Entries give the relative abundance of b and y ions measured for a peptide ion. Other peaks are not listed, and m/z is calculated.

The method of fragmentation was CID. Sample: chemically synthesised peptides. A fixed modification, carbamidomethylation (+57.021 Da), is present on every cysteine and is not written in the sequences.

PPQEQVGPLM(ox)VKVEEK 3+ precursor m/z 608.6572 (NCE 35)
195.113	1	b2
276.155	23	y2
316.684	1	y5^2+
323.171	3	b3
366.219	2	y6^2+
405.198	2	y3
439.736	5	y7^2+
452.214	6	b4
496.278	1	y8^2+
504.266	12	y4
544.805	16	y9^2+
573.315	23	y10^2+
580.273	24	b5
622.850	4	y11^2+
632.361	14	y5
660.853	1	b12^2+
679.341	24	b6
686.879	5	y12^2+
710.387	8	b13^2+
731.430	20	y6
736.362	36	b7
751.400	8	y13^2+
774.908	100	b14^2+
815.429	7	y14^2+
833.415	1	b8
839.429	18	b15^2+
863.956	19	y15^2+
878.465	16	y7
946.499	16	b9
991.549	4	y8
1088.602	3	y9
1093.535	9	b10
1145.623	3	y10
1192.603	13	b11
1244.692	1	y11
1320.698	1	b12
1419.766	1	b13

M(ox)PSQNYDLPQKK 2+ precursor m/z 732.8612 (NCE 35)
245.095	4	b2
275.208	5	y2
332.127	2	b3
403.266	4	y3
446.250	1	y7^2+
460.186	3	b4
500.319	73	y4
503.272	4	y8^2+
567.301	6	y9^2+
574.229	6	b5
610.817	78	y10^2+
613.403	100	y5
659.344	16	y11^2+
737.292	1	b6
852.319	58	b7
891.493	17	y7
965.403	32	b8
1005.536	23	y8
1062.456	1	b9
1133.595	14	y9
1190.515	9	b10
1220.627	14	y10
1317.680	4	y11
1318.610	6	b11

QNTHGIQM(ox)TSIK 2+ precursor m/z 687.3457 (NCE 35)
243.109	10	b2
260.197	7	y2
326.164	6	b6^2+
344.156	7	b3
347.229	8	y3
362.189	2	y6^2+
390.193	1	b7^2+
418.731	4	y7^2+
447.242	4	y8^2+
448.277	9	y4
481.215	15	b4
514.235	5	b9^2+
515.771	15	y9^2+
538.237	8	b5
557.751	12	b10^2+
566.295	43	y10^2+
595.312	22	y5
614.293	30	b11^2+
623.316	35	y11^2+
651.321	23	b6
723.371	54	y6
779.379	14	b7
836.455	13	y7
893.476	100	y8
926.415	5	b8
1027.463	2	b9
1030.535	33	y9
1114.495	6	b10
1131.583	21	y10
1227.579	15	b11
1245.626	3	y11

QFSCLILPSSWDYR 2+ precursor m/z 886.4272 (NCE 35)
276.134	1	b2
338.182	5	y2
363.166	1	b3
453.209	1	y3
455.706	1	y7^2+
512.248	1	y8^2+
523.197	1	b4
625.332	1	y10^2+
636.281	3	b5
639.289	2	y4
705.348	1	y11^2+
726.321	2	y5
749.365	16	b6
813.353	3	y6
822.398	1	y13^2+
862.449	29	b7
910.405	100	y7
959.502	1	b8
1023.489	51	y8
1046.534	1	b9
1133.566	1	b10
1136.573	12	y9
1249.658	3	y10
1319.645	1	b11
1409.688	2	y11
1434.672	2	b12
1496.720	4	y12
1597.736	1	b13
1643.789	1	y13

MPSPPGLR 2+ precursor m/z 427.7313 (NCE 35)
175.119	2	y1
221.642	3	y4^2+
229.101	27	b2
270.169	15	y5^2+
288.203	1	y2
313.685	37	y6^2+
316.133	19	b3
345.224	4	y3
362.211	100	y7^2+
442.277	28	y4
510.238	1	b5
539.330	43	y5
567.260	1	b6
626.362	53	y6
680.344	1	b7
723.415	55	y7

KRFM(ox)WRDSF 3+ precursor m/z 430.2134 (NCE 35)
143.105	1	b2^2+
166.086	78	y1
253.118	33	y2
262.627	1	y4^2+
285.203	3	b2
355.666	1	y5^2+
368.145	4	y3
383.197	3	b5^2+
432.272	1	b3
502.718	39	y7^2+
518.761	28	b7^2+
524.246	23	y4
562.277	64	b8^2+
579.307	2	b4
580.769	100	y8^2+
710.326	32	y5
765.386	1	b5
857.361	2	y6
1004.429	3	y7

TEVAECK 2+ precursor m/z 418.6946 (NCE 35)
147.113	3	y1
231.098	57	b2
307.143	6	y2
330.166	17	b3
368.171	2	y6^2+
401.203	73	b4
436.186	10	y3
507.223	35	y4
530.246	3	b5
606.292	100	y5
690.276	1	b6
735.334	2	y6

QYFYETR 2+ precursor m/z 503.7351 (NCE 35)
175.119	7	y1
276.167	65	y2
284.640	1	y4^2+
292.129	14	b2
358.174	45	y5^2+
405.209	100	y3
439.198	5	b3
568.273	86	y4
602.261	1	b4
715.341	48	y5
731.304	7	b5
832.351	1	b6
878.404	1	y6

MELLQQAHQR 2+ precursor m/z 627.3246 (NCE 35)
175.119	1	y1
261.090	36	b2
303.178	26	y2
320.170	1	y5^2+
374.174	49	b3
384.199	4	y6^2+
440.236	67	y3
440.741	67	y7^2+
476.239	1	b8^2+
487.258	10	b4
497.283	78	y8^2+
511.274	46	y4
540.269	2	b9^2+
561.804	10	y9^2+
615.317	10	b5
639.332	58	y5
743.376	7	b6
767.391	100	y6
814.413	11	b7
880.475	43	y7
951.472	29	b8
993.559	21	y8
1079.530	15	b9
1122.601	2	y9

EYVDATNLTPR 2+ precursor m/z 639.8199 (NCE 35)
272.172	62	y2
293.113	14	b2
351.201	1	y6^2+
373.219	100	y3
386.719	1	y7^2+
392.182	6	b3
444.233	1	y8^2+
486.303	15	y4
493.767	11	y9^2+
507.209	3	b4
575.299	2	y10^2+
578.246	10	b5
600.346	38	y5
679.293	5	b6
701.394	45	y6
772.431	19	y7
793.336	3	b7
887.458	55	y8
906.420	28	b8
986.527	21	y9
1007.468	25	b9
1104.521	1	b10
1149.590	1	y10

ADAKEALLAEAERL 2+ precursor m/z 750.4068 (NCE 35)
258.108	1	b3
288.203	4	y2
350.187	1	b7^2+
386.203	2	b4
401.227	1	y7^2+
417.246	6	y3
442.248	1	b9^2+
488.283	13	y4
493.287	1	y9^2+
515.246	10	b5
542.288	1	b11^2+
586.283	8	b6
617.325	20	y5
621.856	9	y11^2+
657.375	100	y12^2+
684.859	47	b13^2+
688.362	40	y6
699.367	16	b7
714.888	3	y13^2+
801.446	35	y7
812.451	14	b8
883.488	10	b9
914.531	20	y8
985.568	30	y9
1012.531	8	b10
1083.568	2	b11
1114.610	28	y10
1212.611	3	b12
1242.705	1	y11
1313.742	1	y12
1368.712	1	b13